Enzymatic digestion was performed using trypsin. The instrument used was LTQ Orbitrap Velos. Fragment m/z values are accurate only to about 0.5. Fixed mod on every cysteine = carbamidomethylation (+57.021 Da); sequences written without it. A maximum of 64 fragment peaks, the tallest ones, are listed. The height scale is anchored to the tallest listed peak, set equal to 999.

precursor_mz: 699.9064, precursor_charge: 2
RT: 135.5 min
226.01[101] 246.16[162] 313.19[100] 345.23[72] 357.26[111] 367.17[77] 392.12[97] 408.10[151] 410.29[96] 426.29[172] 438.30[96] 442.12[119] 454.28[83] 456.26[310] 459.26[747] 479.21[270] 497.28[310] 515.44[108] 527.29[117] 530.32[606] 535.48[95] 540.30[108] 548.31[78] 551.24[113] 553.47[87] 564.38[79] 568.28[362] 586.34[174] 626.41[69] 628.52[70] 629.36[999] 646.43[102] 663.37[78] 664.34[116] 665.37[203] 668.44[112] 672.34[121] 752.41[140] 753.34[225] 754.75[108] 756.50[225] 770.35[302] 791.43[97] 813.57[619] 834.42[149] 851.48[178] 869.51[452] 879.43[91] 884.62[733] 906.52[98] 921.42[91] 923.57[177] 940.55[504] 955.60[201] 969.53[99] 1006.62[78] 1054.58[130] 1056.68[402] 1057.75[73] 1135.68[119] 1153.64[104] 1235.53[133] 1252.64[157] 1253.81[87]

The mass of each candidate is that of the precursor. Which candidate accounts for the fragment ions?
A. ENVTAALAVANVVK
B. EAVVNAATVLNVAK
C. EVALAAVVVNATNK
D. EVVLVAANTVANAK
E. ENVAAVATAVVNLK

A, peptide ENVTAALAVANVVK. Matched b and y ions stand at 17 for A, 3 for B, 4 for C, 3 for D and 4 for E.

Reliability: 0.99
Peak annotations: {"226.01": "b2-H2O", "246.16": "y2", "345.23": "y3", "426.29": "b4-H2O", "459.26": "y4", "497.28": "b5-H2O", "530.32": "y5", "568.28": "b6-H2O", "586.34": "b6", "626.41": "y13-H2O^2", "629.36": "y6", "752.41": "b8-H2O", "753.34": "b8-NH3", "770.35": "b8", "813.57": "y8", "851.48": "b9-H2O", "869.51": "b9", "884.62": "y9", "923.57": "b10-NH3", "940.55": "b10", "955.60": "y10", "1054.58": "b11", "1056.68": "y11", "1057.75": "y11 M+1", "1135.68": "b12-H2O", "1153.64": "b12", "1252.64": "b13", "1253.81": "b13 M+1"}